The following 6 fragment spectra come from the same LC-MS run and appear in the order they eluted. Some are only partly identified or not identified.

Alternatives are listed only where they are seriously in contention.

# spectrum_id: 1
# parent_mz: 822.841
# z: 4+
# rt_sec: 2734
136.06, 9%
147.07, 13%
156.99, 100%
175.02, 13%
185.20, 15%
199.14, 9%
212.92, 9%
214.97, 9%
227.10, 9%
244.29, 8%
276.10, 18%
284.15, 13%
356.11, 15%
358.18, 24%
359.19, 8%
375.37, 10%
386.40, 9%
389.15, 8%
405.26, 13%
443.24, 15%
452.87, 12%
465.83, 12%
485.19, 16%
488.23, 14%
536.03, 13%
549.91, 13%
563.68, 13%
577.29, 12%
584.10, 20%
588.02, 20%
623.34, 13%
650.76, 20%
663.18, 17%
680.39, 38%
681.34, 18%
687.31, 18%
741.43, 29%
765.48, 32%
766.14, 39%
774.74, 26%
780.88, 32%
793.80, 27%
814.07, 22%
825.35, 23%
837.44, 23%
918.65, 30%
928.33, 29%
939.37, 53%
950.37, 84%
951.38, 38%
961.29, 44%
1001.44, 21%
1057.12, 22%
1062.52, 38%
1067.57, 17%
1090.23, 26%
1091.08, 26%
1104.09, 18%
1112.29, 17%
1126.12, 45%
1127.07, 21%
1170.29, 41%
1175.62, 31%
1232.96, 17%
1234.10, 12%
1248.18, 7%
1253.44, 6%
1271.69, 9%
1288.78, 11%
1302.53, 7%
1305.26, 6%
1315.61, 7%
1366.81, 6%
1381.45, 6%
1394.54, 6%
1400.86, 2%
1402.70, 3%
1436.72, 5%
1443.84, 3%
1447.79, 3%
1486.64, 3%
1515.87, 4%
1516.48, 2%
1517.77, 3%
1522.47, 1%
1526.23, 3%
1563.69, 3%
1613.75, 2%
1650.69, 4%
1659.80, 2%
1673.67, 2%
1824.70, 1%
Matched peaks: 156.99 [y1-H2O+] | 175.02 [y1+] | 276.10 [y2+] | 389.15 [a3+] | 405.26 [y3+] | 536.03 [y4+] | 623.34 [y5+] | 663.18 [b5+] | 680.39 [y6+] | 681.34 [y6+ iso1] | 741.43 [y14++] | 837.44 [b7+] | 918.65 [b25+++] | 928.33 [y17++] | 939.37 [y9+] | 950.37 [b8+] | 951.38 [b8+ iso1] | 1057.12 [y19++] | 1126.12 [b19++] | 1170.29 [y21++] | 1175.62 [b20++] | 1232.96 [b21++] | 1366.81 [y13+] | 1436.72 [y26++] | 1563.69 [b13+]
Best hit: MERMDSSLPEEEEDEDKEAVN[+0.9840]GSGSMETR
P(correct): 70%
Precursor neutral mass: 3287.335 Da

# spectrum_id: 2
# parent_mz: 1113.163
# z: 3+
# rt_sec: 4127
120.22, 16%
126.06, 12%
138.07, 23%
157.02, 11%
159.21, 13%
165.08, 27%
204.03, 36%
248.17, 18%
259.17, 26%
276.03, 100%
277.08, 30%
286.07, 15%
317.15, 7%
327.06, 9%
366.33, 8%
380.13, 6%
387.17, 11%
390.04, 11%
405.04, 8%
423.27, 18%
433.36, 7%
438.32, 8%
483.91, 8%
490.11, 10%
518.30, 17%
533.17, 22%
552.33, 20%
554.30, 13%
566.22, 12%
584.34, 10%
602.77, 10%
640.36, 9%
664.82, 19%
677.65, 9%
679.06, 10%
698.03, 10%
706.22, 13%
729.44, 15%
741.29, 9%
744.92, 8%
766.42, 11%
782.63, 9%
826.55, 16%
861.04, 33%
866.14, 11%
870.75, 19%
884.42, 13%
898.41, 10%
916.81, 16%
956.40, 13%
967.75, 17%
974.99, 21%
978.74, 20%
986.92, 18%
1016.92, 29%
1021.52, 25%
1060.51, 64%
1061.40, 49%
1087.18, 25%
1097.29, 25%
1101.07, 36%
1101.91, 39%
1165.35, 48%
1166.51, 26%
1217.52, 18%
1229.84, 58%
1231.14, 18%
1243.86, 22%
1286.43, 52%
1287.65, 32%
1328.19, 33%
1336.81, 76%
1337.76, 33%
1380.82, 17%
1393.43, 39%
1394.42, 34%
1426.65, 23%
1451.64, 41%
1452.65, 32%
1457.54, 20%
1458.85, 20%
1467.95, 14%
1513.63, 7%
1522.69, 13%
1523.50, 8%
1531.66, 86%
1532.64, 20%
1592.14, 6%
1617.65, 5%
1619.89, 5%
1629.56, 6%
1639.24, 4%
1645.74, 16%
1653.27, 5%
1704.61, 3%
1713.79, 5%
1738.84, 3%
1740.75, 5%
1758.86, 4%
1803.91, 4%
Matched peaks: 120.22 [imm(F)] | 248.17 [y2+] | 259.17 [b2-NH3+] | 276.03 [b2+] | 317.15 [y3-H2O+] | 423.27 [b3+] | 552.33 [b4+] | 664.82 [y12++] | 766.42 [b6+] | 870.75 [y16++] | 956.40 [y8+] | 978.74 [y18++] | 1060.51 [b18-H2O++] | 1165.35 [y21++] | 1229.84 [y22++] | 1286.43 [y23++] | 1336.81 [y24++] | 1393.43 [y25++] | 1451.64 [b12-NH3+] | 1452.65 [b12-NH3+ iso1] | 1457.54 [y26++] | 1531.66 [y27++]
Best hit: FQFELTLEEEDSEGPEKEGEGHSYFSSTK via the M+1 peak
P(correct): 90%
Elemental formula: C146H210N34O56; Protein's organism: Mus musculus; Precursor neutral mass: 3336.467 Da (M+1 peak)

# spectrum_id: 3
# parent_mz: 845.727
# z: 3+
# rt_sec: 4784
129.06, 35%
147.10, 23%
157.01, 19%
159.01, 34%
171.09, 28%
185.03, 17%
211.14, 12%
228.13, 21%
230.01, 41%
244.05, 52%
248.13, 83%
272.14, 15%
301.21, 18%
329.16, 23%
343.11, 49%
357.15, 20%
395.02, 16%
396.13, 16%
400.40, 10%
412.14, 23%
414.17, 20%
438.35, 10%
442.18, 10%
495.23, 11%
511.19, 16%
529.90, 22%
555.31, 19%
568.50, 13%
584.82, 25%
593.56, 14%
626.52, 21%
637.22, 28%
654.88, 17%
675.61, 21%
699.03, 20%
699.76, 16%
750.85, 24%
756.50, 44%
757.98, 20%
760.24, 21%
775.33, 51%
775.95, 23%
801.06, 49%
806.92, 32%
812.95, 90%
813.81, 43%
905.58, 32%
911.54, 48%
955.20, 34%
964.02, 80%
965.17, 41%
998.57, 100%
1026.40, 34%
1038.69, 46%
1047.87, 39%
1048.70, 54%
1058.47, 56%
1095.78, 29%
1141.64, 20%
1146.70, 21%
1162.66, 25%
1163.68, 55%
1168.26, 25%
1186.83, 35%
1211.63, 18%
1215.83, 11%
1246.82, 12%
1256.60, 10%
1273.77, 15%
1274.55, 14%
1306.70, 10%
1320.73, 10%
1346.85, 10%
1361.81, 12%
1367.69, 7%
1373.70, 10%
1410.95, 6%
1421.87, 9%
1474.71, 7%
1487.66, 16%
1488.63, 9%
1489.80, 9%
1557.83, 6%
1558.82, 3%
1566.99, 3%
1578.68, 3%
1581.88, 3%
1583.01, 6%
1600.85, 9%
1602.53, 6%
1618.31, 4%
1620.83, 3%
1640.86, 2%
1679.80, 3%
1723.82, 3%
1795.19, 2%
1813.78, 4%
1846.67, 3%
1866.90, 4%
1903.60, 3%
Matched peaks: 129.06 [y1-H2O+] | 147.10 [y1+] | 171.09 [b2+] | 228.13 [b3+] | 248.13 [y2+] | 343.11 [b4+] | 414.17 [a5+] | 442.18 [b5+] | 511.19 [b6-H3PO4+] | 529.90 [y9++] | 626.52 [b13-H3PO4++] | 637.22 [y11++ or y17-H2O+++] | 675.61 [b13++] | 801.06 [y14++] | 911.54 [y8+] | 964.02 [y17++] | 998.57 [y18-H3PO4++] | 1047.87 [y18++] | 1058.47 [y9+] | 1095.78 [b21-H3PO4++] | 1162.66 [y22-H3PO4++] | 1163.68 [b11+] | 1186.83 [y10+] | 1211.63 [y22++] | 1256.60 [y11-NH3+] | 1273.77 [y11+] | 1487.66 [y13+] | 1488.63 [y13+ iso1] | 1600.85 [y14+]
Best hit: LGGDVS[+79.9663]PTQIDVSQFGSFKEDTK
P(correct): 95%
Elemental formula: C107H168N27O42P; Protein's organism: Mus musculus; Precursor neutral mass: 2534.159 Da

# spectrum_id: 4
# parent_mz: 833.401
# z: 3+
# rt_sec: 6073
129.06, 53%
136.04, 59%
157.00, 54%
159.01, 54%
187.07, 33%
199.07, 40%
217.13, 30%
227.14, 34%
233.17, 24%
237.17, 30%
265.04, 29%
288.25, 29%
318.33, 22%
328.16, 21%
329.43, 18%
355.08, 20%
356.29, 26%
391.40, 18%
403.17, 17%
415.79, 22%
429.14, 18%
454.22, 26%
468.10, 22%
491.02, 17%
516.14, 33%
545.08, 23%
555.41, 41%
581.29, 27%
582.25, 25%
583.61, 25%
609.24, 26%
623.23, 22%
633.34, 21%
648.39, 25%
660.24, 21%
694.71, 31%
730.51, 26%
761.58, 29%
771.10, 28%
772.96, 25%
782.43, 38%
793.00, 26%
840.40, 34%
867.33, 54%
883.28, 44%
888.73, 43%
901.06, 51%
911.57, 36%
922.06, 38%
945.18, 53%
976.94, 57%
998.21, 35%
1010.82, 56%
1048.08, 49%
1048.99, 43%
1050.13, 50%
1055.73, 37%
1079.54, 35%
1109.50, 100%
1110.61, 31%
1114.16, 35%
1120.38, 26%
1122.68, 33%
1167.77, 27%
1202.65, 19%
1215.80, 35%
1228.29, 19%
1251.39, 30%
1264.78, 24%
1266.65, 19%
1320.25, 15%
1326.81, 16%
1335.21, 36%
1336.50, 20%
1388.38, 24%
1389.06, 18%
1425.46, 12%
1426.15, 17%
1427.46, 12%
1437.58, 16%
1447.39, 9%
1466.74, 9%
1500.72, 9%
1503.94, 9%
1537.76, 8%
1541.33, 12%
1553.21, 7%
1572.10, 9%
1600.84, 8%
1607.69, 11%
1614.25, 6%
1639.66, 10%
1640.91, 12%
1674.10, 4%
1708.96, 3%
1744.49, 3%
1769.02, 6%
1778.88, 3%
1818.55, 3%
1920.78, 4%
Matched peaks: 129.06 [a1+] | 136.04 [imm(Y)] | 157.00 [y1-H2O+] | 187.07 [b3++] | 288.25 [y2+] | 355.08 [b3-NH3+] | 356.29 [b6++] | 555.41 [y9++ or b10-H2O++] | 623.23 [y5+] | 694.71 [b12++] | 782.43 [b7+] | 793.00 [y13-H2O++] | 883.28 [y7+] | 1109.50 [y9+] | 1110.61 [y9+ iso1] | 1114.16 [y19++]
Best hit: RNTPIEALCENFPEEMATYLR via the M+1 peak
P(correct): 99%
Elemental formula: C108H169N29O35S2; Protein's organism: Mus musculus; Precursor neutral mass: 2497.181 Da (M+1 peak)

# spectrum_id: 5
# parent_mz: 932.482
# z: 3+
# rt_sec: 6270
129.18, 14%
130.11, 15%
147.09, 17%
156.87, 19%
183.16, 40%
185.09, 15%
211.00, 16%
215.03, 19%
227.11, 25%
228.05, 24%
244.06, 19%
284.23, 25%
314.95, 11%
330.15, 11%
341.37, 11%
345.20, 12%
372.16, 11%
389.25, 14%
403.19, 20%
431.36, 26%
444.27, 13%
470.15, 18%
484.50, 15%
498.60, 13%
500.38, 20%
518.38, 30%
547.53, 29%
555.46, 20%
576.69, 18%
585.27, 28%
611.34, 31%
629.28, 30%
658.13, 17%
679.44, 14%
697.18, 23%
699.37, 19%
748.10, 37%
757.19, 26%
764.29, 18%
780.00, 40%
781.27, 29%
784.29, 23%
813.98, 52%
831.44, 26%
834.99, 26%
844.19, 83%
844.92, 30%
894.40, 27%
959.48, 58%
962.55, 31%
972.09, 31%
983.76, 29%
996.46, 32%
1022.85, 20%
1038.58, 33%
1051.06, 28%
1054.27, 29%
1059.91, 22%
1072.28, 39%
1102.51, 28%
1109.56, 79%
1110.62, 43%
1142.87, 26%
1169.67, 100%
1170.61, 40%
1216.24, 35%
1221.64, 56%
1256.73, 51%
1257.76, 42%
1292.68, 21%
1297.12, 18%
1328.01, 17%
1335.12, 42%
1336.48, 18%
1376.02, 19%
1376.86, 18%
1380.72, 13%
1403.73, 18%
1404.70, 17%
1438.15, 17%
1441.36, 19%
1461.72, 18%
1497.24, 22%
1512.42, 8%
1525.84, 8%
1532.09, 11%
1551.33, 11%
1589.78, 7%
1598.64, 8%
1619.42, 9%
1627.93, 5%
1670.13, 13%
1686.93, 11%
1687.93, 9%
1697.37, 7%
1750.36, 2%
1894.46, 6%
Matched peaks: 129.18 [y1-H2O+] | 130.11 [y1-NH3+] | 147.09 [y1+] | 284.23 [b3+] | 372.16 [y3-NH3+] | 389.25 [y3+] | 470.15 [b5+] | 518.38 [y4+] | 555.46 [b11++] | 585.27 [y10++] | 629.28 [y5-H2O+ or y11++] | 697.18 [b14++] | 784.29 [b8+] | 813.98 [b16++] | 831.44 [y7+] | 834.99 [y15-H2O++] | 844.19 [y15++] | 959.48 [y8+] | 996.46 [b10+] | 1109.56 [b11+] | 1110.62 [b11+ iso1] | 1169.67 [y10+] | 1170.61 [y10+ iso1] | 1256.73 [y11+ or y23++] | 1403.73 [y12+] | 1404.70 [y12+ iso1] | 1589.78 [y14+] | 1686.93 [y15+] | 1687.93 [y15+ iso1]
Best hit: PGEGEEGKIVLPEGFSPIQALEELEK
P(correct): 99%
Elemental formula: C125H199N29O43; Protein's organism: Mus musculus; Precursor neutral mass: 2794.424 Da

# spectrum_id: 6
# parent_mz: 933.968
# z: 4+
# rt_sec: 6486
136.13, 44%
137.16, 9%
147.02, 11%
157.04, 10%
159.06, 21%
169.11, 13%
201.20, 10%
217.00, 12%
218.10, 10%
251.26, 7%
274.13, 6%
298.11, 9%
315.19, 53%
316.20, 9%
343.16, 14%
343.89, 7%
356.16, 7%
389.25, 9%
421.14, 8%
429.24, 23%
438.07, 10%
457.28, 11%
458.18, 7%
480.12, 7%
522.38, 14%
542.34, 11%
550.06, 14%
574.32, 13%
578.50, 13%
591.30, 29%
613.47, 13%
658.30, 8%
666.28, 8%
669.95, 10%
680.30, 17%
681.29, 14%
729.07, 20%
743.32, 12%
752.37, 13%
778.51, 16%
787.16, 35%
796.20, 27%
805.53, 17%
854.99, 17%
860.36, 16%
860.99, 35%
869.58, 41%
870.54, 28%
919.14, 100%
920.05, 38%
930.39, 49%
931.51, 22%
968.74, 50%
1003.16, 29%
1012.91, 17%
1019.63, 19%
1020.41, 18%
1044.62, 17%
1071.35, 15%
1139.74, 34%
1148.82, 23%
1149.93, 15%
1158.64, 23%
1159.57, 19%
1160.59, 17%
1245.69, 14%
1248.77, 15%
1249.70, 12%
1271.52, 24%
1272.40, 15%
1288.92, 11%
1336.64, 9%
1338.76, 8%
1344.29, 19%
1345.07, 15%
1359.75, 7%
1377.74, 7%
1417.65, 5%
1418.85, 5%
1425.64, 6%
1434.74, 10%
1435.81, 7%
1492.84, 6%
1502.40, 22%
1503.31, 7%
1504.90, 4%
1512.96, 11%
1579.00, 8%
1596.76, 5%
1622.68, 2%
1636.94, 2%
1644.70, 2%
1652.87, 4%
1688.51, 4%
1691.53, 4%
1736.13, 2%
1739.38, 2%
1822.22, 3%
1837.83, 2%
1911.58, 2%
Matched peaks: 136.13 [imm(Y)] | 147.02 [y1+] | 159.06 [imm(W)] | 201.20 [b2+] | 298.11 [y3-NH3+] | 315.19 [y3+] | 429.24 [y4+] | 457.28 [b8++] | 522.38 [y9++ or a5+] | 542.34 [y5+] | 680.30 [b12++] | 752.37 [b14++] | 796.20 [b15++] | 869.58 [b16++] | 919.14 [b17++] | 930.39 [y8+] | 931.51 [y8+ iso1] | 968.74 [b18++] | 1003.16 [b19-H2O++] | 1139.74 [y31+++ or b22-H2O++] | 1148.82 [b22++ or y21-H2O++] | 1158.64 [y10+] | 1159.57 [y10+ iso1] | 1271.52 [y11+] | 1272.40 [y11+ iso1] | 1344.29 [b25++] | 1359.75 [b12+] | 1417.65 [y12-NH3+] | 1434.74 [y12+] | 1435.81 [y12+ iso1] | 1492.84 [b28-H2O++] | 1504.90 [y13-NH3+] | 1579.00 [y14+]
Best hit: VTLHVPEHFIADGSSFVVSEGSYLDISDWLNPAK via the M+3 peak
P(correct): 99%
Elemental formula: C171H253N41O53; Precursor neutral mass: 3731.843 Da (M+3 peak)

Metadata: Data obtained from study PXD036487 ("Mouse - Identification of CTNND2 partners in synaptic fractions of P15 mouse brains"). The sample comes from Mus musculus. Recorded for this sample: strain: Swiss; material: brain synaptic membrane fraction; time: postnatal day 15. Cleaved with trypsin. Acquired on Orbitrap Fusion with HCD. The fragment scans are low resolution (about ±0.5 m/z).